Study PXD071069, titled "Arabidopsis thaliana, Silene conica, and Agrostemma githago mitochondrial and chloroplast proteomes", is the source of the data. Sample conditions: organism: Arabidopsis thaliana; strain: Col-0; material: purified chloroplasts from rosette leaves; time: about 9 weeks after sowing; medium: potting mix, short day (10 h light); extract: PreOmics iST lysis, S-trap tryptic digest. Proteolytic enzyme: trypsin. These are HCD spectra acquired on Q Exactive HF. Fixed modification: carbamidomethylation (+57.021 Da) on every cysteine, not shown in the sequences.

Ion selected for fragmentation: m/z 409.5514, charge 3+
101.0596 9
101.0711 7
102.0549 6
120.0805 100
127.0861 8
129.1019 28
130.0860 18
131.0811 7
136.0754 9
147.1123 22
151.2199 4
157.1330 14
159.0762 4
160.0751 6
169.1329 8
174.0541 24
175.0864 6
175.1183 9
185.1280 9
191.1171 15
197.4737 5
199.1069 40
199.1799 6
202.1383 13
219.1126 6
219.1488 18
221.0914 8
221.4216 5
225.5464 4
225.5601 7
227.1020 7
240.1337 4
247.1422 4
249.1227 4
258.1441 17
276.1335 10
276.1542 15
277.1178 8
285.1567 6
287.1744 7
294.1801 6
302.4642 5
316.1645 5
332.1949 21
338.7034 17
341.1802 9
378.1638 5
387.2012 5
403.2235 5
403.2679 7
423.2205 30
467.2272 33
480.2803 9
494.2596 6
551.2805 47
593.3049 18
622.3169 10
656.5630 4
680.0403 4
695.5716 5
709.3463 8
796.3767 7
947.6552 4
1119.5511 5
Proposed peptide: LAFVSSAGAFEK
Confidence: very strong
Calculated mass: 1225.6343 Da
Precursor error: -1.6 ppm
Cleavages seen: 10 of 11
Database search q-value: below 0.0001
Observed mass: 1225.632 Da
Order not shown by the fragments: L1-A2
Fragment annotation: 147.1123 is y1 +K; 276.1542 is y2 +E; 423.2205 is y3 +F; 494.2596 is y4 +A; 551.2805 is y5 +G; 622.3169 is y6 +A; 709.3463 is y7 +S; 796.3767 is y8 +S; 185.1280 is b2 +LA; 332.1949 is b3 +F; 129.1019 is y1-H2O; 130.0860 is y1-NH3; 258.1441 is y2-H2O; 157.1330 is a2; 131.0811 is internal SA-CO; 159.0762 is internal SA; 191.1171 is internal AF-CO; 219.1126 is internal AF; 219.1488 is internal FV-CO; 247.1422 is internal FV; 249.1227 is internal FE-CO; 276.1335 is internal GAF; 277.1178 is internal FE; 102.0549 is immonium E; 120.0805 is immonium F